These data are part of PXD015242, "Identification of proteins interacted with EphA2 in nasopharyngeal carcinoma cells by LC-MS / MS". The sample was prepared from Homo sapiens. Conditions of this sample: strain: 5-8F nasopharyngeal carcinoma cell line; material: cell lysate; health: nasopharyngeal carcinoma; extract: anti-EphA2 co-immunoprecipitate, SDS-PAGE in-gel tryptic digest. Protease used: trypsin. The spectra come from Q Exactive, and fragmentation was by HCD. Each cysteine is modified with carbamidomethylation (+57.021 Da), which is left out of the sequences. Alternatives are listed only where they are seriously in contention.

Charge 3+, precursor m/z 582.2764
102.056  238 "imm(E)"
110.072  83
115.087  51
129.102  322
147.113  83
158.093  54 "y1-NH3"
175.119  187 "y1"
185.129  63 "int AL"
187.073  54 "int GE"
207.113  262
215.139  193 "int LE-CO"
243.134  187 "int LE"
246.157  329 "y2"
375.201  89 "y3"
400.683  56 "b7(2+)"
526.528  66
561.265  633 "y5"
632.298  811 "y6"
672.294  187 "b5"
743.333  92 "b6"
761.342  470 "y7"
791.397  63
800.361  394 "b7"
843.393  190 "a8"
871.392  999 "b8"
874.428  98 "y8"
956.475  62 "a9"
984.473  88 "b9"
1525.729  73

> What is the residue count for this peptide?
Number of residues: 16.

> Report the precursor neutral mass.
First m/z − 1.00728, then × 3: 1743.807 Da.

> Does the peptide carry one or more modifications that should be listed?
Negative.

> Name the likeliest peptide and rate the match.
- RQEEEAGALEAGEEAR, confident, 99%

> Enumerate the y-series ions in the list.
y1, y2, y3, y5, y6, y7 and y8.

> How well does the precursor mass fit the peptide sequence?
Calculation gives m/z 582.2747, hence an error of +2.9 ppm.